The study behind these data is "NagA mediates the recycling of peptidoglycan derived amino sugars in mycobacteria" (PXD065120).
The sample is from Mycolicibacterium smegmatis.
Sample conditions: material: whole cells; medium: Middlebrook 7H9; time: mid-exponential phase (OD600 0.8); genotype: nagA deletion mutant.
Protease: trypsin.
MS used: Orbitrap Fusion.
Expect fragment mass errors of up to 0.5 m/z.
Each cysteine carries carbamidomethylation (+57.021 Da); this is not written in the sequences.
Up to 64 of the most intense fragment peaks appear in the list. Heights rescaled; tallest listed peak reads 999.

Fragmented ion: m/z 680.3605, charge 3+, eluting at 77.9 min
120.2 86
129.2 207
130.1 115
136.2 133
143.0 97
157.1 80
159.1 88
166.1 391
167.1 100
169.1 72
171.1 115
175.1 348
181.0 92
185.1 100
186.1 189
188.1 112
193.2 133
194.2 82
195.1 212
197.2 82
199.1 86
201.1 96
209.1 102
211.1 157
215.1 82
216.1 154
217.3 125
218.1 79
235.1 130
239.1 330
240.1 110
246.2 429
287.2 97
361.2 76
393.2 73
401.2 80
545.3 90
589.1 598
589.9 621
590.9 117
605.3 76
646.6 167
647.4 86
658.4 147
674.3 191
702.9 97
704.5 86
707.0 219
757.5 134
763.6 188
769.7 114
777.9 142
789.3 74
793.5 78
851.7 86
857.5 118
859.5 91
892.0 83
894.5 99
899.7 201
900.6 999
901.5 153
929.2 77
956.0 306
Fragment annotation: y1 +R 175.1, y2 +A 246.2, y3 +D 361.2, y5 +AL 545.3, y6 +I 658.4, y7 +V 757.5, y8 +H 894.5, y13^2+ 707.0, y14^2+ +L 763.6, y16^3+ +QI 589.9, b2 +NT 216.1, b4 +GQ 401.2, y1-H2O 157.1, a2 188.1, imm F 120.2
Top hit: NTGQILADQGFHVIALDAR, 99%
Modifications: none
Elemental formula: C89H143N27O28
Precursor error: +0.0 ppm
Matched intensity: 27%
Cleavages seen: 12 of 18
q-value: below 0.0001
Protein match: Hydrolase, alpha/beta fold family protein (MSMEG_5209, A0R2R7)
Residues: 54-72
Taxon: Mycolicibacterium smegmatis
Observed mass: 2038.060 Da